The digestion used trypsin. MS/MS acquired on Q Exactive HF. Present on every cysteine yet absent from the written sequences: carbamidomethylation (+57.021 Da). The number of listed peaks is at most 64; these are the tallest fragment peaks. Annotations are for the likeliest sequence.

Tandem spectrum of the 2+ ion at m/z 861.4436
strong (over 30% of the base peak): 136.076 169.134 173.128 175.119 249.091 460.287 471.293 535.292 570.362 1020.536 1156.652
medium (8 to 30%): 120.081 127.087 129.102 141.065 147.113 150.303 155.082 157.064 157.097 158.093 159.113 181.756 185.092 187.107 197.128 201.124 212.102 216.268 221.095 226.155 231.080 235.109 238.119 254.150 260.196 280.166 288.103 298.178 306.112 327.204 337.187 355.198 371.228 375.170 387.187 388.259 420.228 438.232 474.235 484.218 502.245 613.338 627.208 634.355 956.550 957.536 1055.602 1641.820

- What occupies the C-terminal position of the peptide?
  It is lysine (K).

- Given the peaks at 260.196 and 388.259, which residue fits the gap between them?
  The gap equals 128.063 and corresponds to glutamine (Q), which has a residue mass of 128.059.

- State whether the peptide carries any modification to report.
  Yes, specifically oxidation on M1 and oxidation on M13.

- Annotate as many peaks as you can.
  147.113 (y1 +K), 260.196 (y2 +I), 388.259 (y3 +Q), 535.292 (y4 +M(+15.99)), 634.355 (y5 +V), 1020.536 (y9), 249.091 (b2 +M(+15.99)T), 306.112 (b3 +G), 129.102 (y1-H2O), 371.228 (y3-NH3), 471.293 (y4-CH4SO), 570.362 (y5-CH4SO), 1156.652 (y11-CH4SO), 185.092 (b2-CH4SO), 231.080 (b2-H2O), 288.103 (b3-H2O), 438.232 (b5-CH4SO), 484.218 (b5-H2O), 221.095 (a2), 254.150 (internal-GPV), 280.166 (internal-PVT-H2O), 298.178 (internal-PVT), 355.198 (internal-TGPV), 375.170 (internal-VM(+15.99)Q), 387.187 (internal-TVGE), 474.235 (internal-VVM(+15.99)Q)

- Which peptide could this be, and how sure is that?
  {"M(+15.99)TGPVTVGETVVM(+15.99)QIK": "high"}

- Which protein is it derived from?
  PTS system glucose-specific EIIA component (crr, B4EZR8, Proteus mirabilis), residues 153 to 168.

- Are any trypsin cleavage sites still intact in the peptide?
  Missed cleavages: none.